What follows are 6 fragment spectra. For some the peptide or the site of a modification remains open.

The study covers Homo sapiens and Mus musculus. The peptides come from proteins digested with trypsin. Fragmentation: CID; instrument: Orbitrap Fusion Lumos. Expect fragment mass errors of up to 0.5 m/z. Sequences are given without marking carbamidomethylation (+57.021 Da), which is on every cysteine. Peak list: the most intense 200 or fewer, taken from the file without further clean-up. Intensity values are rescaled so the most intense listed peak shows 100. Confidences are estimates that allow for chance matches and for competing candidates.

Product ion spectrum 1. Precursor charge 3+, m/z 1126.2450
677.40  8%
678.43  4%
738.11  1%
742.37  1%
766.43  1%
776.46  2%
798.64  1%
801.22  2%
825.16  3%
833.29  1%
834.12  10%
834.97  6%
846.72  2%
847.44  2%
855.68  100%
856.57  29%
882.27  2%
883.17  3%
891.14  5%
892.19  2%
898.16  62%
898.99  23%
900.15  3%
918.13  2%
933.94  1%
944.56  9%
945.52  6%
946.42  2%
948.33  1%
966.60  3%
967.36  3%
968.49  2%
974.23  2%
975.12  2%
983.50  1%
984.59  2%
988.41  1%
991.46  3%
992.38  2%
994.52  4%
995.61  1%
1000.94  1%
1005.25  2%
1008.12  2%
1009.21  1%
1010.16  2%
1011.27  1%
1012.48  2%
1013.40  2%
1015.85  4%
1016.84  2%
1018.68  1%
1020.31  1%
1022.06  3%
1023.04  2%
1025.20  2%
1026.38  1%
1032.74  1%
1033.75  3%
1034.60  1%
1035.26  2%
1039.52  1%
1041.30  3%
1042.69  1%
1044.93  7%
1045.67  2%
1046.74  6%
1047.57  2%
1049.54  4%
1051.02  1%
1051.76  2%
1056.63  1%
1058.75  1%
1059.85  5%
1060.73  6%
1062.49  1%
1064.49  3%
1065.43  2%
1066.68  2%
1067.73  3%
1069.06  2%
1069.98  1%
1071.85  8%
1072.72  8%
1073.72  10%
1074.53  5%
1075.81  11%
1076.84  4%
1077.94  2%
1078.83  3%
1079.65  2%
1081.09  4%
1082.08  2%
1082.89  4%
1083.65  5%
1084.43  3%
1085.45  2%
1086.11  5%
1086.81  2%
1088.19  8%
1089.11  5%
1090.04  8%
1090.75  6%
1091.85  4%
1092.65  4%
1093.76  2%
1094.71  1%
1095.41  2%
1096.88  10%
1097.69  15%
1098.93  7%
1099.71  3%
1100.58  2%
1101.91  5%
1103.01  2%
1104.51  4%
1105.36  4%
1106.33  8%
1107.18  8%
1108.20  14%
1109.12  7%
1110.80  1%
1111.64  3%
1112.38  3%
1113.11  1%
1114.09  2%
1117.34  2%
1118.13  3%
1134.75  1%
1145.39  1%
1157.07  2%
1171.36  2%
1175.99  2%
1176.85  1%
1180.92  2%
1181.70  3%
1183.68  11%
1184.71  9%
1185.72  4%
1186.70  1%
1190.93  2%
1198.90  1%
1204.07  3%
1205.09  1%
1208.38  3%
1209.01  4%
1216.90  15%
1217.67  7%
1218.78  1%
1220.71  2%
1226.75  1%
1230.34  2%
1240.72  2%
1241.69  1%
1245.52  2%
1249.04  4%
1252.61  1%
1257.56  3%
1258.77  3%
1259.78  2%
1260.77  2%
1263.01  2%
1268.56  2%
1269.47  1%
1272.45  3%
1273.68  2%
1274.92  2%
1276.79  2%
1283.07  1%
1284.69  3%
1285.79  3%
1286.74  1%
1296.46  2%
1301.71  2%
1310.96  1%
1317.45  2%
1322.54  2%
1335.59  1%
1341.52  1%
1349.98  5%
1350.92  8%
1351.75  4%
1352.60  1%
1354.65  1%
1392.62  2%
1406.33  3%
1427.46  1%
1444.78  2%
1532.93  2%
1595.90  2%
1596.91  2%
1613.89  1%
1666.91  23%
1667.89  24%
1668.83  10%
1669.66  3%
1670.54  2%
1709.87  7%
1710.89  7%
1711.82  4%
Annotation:
y7	677.40
y9	847.44
y10	944.56
y13	1183.68
y14	1284.69
y18	1709.87
y18^2	855.68
b14	1257.56
b17	1596.91
b23^2	1097.69
b26^2	1216.90
b29^2	1350.92
y7 M+1	678.43
y10 M+1	945.52
y13 M+1	1184.71
y14 M+1	1285.79
y18 M+1	1710.89
Likeliest peptide: GAPSPGVLGPHASEPQ[+0.9840]LAPPACTPAAPAVPGPPGPR
Confidence: low
Could also be: GAPSPGVLGPHASEPQLAPPACTPAAPAVPGPPGPR via the M+1 peak (very low)
A deamidated peptide is hard to tell from a heavier isotope of the unmodified one.

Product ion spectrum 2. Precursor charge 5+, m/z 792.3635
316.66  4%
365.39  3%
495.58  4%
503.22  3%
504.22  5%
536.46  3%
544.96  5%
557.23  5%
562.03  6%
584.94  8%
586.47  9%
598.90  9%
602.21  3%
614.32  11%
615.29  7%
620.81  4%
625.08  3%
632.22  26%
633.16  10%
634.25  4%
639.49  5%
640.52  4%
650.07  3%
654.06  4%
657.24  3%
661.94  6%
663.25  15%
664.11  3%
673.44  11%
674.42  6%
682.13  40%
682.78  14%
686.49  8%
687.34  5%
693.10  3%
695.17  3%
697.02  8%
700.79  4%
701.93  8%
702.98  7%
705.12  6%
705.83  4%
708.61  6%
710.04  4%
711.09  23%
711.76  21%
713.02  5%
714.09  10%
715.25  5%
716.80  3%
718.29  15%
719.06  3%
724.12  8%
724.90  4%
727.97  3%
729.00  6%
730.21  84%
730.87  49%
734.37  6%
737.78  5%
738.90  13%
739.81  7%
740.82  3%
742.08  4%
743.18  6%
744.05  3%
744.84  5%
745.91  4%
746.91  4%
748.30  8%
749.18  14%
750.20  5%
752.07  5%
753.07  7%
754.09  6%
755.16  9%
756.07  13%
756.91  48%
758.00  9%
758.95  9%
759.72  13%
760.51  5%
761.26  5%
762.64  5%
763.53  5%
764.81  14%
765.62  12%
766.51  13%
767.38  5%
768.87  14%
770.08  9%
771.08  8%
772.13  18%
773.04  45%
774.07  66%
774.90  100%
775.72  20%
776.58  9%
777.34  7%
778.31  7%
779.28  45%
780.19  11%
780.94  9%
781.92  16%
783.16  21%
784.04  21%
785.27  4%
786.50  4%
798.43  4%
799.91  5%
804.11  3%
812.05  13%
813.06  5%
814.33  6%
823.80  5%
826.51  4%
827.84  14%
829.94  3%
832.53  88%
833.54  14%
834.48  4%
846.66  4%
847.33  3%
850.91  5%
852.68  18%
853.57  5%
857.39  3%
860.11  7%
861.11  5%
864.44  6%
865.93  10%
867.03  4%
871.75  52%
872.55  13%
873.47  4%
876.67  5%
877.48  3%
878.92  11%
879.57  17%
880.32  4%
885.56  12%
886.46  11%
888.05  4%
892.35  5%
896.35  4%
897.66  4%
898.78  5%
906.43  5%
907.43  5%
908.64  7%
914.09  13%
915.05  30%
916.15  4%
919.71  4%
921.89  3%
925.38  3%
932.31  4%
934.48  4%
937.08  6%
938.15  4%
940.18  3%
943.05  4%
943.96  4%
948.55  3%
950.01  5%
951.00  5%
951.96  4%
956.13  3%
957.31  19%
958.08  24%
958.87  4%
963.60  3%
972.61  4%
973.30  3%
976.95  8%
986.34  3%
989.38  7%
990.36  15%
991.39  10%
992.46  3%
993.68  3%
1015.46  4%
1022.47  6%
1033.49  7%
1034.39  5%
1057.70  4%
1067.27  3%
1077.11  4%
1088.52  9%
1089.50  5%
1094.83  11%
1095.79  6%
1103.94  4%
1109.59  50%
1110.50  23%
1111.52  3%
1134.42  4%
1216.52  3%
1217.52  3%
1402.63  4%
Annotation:
y14^2	749.18
y16^2	878.92
y19^3	682.13
y21^2	1094.83
y21^3	730.21
y22^3	779.28
y24^3	852.68
y25^3	871.75
y28^3	990.36
y31^3	1109.59
b6	504.22
b7	632.22
b10	989.38
b11	1088.52
b12	1216.52
b14	1402.63
b7-H2O	614.32
b19^2 or y27^3	957.31
b7 M+1	633.16
b11 M+1	1089.50
Likeliest peptide: QGSGSSQPMEVQEGYGFGSGDDPYSSAEPHVSGVKRSR via the M+1 peak
Confidence: high

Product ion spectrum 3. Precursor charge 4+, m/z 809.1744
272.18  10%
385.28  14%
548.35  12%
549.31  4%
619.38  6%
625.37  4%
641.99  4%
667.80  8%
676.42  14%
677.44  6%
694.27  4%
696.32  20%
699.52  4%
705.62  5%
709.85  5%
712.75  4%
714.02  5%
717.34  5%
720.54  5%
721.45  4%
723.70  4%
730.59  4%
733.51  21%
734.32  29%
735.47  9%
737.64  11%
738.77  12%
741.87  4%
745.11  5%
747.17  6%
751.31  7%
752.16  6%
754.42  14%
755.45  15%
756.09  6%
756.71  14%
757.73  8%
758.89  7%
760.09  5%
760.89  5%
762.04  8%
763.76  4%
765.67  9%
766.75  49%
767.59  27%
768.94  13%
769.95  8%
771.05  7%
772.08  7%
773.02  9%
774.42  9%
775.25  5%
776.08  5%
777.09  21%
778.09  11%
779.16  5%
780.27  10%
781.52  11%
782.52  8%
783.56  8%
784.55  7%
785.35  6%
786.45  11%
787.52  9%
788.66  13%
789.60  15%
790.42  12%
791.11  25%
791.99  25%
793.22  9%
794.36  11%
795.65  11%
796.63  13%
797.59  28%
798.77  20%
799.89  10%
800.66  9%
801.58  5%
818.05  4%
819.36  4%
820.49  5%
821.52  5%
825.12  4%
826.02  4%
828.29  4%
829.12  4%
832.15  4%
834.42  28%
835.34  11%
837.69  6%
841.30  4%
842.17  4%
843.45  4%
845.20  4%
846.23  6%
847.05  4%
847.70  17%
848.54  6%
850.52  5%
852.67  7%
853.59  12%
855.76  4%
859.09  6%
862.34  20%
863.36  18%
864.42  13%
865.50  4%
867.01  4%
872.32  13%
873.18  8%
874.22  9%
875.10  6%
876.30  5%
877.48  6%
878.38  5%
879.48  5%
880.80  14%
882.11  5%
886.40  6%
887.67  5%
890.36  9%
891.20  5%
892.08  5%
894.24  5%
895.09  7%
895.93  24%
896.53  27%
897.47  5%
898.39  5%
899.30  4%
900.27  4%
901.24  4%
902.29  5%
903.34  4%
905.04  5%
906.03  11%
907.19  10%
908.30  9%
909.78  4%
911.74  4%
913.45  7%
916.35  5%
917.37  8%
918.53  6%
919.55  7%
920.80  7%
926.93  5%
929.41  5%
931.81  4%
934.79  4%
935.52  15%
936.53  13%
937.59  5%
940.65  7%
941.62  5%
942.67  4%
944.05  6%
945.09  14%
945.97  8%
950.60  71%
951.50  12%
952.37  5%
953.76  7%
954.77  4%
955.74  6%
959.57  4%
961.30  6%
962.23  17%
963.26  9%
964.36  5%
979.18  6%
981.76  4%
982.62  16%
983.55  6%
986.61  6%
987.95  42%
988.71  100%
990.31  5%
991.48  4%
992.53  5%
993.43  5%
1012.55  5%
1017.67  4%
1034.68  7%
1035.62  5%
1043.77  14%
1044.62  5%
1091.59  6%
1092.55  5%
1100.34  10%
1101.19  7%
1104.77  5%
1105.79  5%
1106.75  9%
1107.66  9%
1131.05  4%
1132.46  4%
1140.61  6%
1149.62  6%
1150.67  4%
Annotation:
y2	272.18
y3	385.28
y4	548.35
y5	619.38
y6	676.42
y7	733.51
y8	820.49
y9	935.52
b13^2	777.09
b16^2	962.23
b17^2	1043.77
b18^2	1100.34
b19^3	766.75
b25^3	950.60
b26^3	987.95
y4 M+1	549.31
y6 M+1	677.44
Likeliest peptide: QLRAQEIAMQNRLPCIYLVDSGGAYLPR via the M+1 peak
Confidence: high

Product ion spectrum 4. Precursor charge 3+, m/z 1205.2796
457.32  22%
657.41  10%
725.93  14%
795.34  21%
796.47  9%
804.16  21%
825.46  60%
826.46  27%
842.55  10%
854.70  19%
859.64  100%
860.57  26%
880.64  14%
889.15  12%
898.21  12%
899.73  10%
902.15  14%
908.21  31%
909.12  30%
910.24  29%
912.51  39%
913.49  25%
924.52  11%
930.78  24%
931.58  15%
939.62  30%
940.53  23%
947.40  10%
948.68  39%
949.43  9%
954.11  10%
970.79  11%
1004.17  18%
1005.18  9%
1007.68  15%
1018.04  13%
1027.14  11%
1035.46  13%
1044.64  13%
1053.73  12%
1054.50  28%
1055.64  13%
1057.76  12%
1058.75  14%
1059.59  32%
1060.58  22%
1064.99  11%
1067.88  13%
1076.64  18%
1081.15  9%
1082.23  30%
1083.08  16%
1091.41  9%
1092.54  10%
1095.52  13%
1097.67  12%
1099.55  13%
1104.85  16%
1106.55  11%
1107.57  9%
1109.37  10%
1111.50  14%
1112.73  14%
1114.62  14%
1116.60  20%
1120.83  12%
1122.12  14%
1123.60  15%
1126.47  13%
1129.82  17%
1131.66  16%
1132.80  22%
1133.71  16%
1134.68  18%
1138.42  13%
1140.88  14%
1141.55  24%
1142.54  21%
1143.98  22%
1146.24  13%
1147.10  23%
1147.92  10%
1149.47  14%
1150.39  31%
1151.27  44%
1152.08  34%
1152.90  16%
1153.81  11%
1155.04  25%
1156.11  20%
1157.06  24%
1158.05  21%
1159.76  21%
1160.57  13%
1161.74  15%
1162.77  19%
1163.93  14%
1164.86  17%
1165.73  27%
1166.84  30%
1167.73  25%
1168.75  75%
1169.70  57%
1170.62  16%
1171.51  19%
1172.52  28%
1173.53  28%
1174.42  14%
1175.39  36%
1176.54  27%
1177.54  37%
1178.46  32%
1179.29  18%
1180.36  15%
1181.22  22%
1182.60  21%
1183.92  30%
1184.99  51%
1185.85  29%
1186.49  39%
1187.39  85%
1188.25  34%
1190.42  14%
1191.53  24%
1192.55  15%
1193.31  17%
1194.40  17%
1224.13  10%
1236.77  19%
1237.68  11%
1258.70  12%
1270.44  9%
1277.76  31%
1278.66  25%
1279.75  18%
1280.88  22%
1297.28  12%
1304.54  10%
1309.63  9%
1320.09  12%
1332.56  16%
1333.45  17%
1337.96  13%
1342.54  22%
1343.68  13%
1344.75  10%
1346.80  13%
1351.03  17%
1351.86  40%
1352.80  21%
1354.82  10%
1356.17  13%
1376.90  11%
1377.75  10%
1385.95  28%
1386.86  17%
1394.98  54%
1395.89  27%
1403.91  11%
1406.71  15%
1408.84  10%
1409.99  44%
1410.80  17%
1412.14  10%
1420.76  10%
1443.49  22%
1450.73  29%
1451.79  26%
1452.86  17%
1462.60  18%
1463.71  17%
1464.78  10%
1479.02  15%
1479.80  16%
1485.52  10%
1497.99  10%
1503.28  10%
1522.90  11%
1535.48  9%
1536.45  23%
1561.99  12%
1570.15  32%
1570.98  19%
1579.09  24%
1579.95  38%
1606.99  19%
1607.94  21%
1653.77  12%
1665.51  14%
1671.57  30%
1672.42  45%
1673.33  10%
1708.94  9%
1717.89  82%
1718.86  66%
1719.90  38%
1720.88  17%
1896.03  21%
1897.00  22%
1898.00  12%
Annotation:
y4	457.32
y6	657.41
y8	825.46
y9	912.51
y10	1059.59
y17	1717.89
y17^2	859.64
y20^2	1004.17
y21^2	1053.73
y22^2	1082.23
y23^2	1131.66
y25^2	1236.77
y28^2	1409.99
b9	1054.50
b10	1141.55
b15	1606.99
b15^2	804.16
b17^2	898.21
b18	1896.03
b18^2	948.68
b22^2	1104.85
b23^2	1168.75
b27^2	1394.98
b28^2	1443.49
b33^2	1671.57
b10-H2O	1123.60
b18-H2O^2	939.62
b25^2 or y12	1277.76
y8 M+1	826.46
y9 M+1	913.49
b9 M+1	1055.64
y10 M+1	1060.58
b10 M+1	1142.54
b15 M+1	1607.94
y17 M+1	1718.86
b18 M+1	1897.00
Likeliest peptide: RQPNISVMQSPLVGVTSTPGTGQSMFSPASIGQPR via the M+1 peak
Confidence: fairly high

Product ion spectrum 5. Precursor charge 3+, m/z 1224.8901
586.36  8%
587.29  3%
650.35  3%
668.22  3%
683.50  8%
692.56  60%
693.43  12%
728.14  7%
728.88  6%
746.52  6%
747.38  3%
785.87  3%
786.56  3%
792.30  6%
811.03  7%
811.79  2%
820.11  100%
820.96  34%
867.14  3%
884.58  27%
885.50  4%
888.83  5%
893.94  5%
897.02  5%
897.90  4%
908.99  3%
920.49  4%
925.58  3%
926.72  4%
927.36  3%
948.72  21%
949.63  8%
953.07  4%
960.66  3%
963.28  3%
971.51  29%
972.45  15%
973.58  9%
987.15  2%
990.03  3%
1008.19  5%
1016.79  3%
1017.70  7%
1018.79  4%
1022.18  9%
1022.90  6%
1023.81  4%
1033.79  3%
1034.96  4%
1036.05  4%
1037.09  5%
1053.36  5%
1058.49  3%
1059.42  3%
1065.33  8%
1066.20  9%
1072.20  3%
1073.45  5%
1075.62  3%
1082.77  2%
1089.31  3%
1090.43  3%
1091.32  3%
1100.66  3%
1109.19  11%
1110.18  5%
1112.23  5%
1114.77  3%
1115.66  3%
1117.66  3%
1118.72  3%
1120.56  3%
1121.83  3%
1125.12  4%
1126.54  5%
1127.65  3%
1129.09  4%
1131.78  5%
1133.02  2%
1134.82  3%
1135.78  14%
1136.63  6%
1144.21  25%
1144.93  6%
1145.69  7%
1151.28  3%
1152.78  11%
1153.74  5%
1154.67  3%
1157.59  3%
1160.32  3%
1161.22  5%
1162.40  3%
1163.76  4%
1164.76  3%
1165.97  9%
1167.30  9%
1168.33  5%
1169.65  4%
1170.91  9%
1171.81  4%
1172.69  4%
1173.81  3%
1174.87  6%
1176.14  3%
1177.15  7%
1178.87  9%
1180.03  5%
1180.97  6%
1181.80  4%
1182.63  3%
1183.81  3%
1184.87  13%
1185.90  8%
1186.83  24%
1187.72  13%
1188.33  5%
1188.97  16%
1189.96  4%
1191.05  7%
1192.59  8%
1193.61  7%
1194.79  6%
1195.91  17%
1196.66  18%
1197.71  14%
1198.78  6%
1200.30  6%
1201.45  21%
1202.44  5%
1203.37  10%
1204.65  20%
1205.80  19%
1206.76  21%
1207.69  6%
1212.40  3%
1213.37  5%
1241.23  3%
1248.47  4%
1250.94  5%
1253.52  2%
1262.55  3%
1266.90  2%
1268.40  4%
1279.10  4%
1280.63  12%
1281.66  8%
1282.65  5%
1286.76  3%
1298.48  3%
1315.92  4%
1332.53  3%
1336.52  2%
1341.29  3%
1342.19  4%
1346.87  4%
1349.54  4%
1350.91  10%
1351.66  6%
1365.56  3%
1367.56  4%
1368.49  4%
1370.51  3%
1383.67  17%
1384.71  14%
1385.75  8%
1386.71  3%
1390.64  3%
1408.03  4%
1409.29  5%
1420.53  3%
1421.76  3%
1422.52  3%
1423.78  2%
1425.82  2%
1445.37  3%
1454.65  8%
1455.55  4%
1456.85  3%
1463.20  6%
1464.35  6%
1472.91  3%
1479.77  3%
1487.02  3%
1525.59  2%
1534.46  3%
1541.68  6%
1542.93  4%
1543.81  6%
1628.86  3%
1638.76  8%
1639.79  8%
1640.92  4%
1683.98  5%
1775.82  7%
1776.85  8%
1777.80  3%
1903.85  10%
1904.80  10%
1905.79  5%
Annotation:
y10	1280.63
y13^2	820.11
b14	1775.82
b15	1903.85
b19^2	1196.66
a11	1383.67
b14 M+1	1776.85
b15 M+1	1904.80
Likeliest peptide: YFDEKELELMLCGM[+15.9949]QEIDMSDWQKNAIYR via the M+1 peak
Confidence: low
Could also be: YFDEKELELM[+15.9949]LCGMQEIDMSDWQKNAIYR via the M+1 peak (very low)
The site of the modification is ambiguous.

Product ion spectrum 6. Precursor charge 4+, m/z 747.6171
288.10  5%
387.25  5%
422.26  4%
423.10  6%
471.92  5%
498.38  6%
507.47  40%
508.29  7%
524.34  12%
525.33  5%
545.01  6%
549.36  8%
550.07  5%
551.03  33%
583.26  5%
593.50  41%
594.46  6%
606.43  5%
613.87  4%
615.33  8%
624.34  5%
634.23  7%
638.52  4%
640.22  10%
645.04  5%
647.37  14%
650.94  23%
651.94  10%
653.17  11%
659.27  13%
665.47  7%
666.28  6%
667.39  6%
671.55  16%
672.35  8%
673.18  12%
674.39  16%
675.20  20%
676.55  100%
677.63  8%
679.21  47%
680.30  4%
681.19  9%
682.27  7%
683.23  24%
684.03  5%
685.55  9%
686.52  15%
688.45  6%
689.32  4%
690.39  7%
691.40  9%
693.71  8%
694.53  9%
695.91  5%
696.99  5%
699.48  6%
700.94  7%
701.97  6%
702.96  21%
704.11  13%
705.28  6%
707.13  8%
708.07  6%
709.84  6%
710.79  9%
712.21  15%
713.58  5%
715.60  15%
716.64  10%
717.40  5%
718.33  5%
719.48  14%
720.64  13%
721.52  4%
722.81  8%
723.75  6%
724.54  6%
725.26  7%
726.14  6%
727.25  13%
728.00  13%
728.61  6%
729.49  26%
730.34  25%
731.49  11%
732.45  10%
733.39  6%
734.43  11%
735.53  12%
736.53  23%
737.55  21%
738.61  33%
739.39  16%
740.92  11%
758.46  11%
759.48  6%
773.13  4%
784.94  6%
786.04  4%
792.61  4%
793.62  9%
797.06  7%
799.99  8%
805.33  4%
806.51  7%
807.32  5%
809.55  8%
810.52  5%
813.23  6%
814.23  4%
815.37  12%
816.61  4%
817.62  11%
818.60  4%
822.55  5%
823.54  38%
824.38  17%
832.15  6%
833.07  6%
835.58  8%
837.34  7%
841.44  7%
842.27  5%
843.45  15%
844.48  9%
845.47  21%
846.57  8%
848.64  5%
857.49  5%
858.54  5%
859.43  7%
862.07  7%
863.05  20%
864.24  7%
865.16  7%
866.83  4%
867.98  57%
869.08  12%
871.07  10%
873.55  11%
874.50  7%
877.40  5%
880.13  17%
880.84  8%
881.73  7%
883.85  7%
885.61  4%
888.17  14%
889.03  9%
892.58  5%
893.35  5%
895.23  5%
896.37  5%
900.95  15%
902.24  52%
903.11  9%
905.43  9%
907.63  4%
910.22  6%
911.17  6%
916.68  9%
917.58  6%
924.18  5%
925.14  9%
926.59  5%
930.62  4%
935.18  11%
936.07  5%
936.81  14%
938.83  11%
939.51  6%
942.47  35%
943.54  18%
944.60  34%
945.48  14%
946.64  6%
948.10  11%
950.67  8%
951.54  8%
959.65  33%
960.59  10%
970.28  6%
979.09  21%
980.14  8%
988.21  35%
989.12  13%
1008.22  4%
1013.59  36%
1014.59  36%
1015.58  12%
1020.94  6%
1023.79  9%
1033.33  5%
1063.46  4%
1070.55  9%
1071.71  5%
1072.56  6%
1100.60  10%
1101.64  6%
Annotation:
y3	387.25
y4	524.34
y5	671.55
y6	758.46
y7	845.47
y8	916.68
y9	1013.59
y9^2	507.47
y10	1100.60
y10^2	551.03
y13^2	736.53
y15^2	793.62
y16^2	873.55
y17^2	902.24
y18^2	959.65
y19^2	1023.79
b7	843.45
b8	942.47
b9	1070.55
b10^2	593.50
b15^2	823.54
b16^2	880.13
b17^2	944.60
b18^2	988.21
b24^3	867.98
y4 M+1	525.33
y5 M+1	672.35
y6 M+1	759.48
b7 M+1	844.48
y7 M+1	846.57
y8 M+1	917.58
b8 M+1	943.54
b9 M+1	1071.71
y10 M+1	1101.64
Likeliest peptide: CDLRANLVKN[+0.9840]GCGGEIESPASSFHVLR
Confidence: fairly high